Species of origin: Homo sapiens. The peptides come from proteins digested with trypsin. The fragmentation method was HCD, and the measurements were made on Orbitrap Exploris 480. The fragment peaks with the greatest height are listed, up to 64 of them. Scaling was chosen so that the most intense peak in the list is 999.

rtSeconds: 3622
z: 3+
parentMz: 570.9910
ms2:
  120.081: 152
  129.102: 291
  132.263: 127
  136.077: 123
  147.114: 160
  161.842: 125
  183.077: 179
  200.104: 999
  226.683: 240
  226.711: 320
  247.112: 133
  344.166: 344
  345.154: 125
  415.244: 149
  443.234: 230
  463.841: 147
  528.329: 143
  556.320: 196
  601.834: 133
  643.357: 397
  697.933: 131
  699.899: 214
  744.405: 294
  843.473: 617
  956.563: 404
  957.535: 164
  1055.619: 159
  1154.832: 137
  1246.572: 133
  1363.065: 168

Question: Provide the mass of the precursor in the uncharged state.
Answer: 1709.951 Da, from (m/z − 1.00728) × 3.

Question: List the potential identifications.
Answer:
1) AQLPVM[+15.9949]VIVTPQDRK 99%

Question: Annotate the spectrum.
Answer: 129.102 y1-H2O, 147.114 y1, 183.077 b2-NH3, 200.104 b2, 247.112 internal-VM[+15.9949], 344.166 internal-PVM[+15.9949], 443.234 internal-PVM[+15.9949]V, 556.320 internal-PVM[+15.9949]VI, 601.834 y10++, 643.357 y5, 699.899 y12++, 744.405 y6, 843.473 y7, 956.563 y8, 1055.619 y9

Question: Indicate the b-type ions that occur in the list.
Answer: b2.

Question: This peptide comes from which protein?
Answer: Nucleolar protein 6 (NOL6, Q9H6R4), residues 942 to 956.

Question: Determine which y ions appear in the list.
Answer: y1, y5, y6, y7, y8, y9, y10 and y12.